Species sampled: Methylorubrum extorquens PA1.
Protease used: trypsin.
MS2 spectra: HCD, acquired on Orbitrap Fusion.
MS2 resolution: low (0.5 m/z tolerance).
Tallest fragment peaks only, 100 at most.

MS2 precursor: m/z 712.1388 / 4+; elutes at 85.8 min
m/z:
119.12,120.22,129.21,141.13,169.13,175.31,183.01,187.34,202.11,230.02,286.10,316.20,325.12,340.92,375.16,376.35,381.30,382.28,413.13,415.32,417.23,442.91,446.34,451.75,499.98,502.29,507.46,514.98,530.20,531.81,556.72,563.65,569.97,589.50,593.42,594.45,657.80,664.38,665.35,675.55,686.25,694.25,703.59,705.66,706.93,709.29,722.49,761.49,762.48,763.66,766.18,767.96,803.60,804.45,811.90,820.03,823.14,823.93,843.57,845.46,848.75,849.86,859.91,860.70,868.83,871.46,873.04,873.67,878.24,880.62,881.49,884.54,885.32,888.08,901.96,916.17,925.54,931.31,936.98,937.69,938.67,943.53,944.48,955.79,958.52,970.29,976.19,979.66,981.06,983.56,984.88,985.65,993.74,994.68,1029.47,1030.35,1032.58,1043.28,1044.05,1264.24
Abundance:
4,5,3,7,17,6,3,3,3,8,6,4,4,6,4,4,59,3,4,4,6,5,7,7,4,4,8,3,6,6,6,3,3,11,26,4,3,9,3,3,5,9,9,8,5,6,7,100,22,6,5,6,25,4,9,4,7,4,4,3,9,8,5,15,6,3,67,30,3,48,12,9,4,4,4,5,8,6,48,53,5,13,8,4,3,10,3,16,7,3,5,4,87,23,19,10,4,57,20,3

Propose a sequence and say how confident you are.
TQAFRDQLAAGTRLDDLLVPAFATVR
Confidence in the match: 0.99
Next best: none in contention

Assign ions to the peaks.
F immonium (120.22), y1 (175.31), b2 (230.02), y3 (375.16), y7++ (381.30), y4 (446.34), y5 (593.42), y5 isotope (594.45), y6 (664.38), y6 isotope (665.35), y7 (761.49), y7 isotope (762.48), b15++ (823.14), y8 (860.70), b16++ (880.62), b17++ (936.98), y18++ or b8-NH3 (943.53), b18++ (993.74), b19++ (1043.28)

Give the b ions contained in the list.
b2, b15, b16, b17, b18 and b19.

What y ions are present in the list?
y1, y3, y4, y5, y6, y7 and y8.

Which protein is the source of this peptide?
Protein translocase subunit SecA (secA, A0AAX3WM38), residues 47 to 72 (other genes whose proteins hold it: 1).

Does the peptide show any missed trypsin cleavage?
The number of missed sites is 2: after R5 and R13.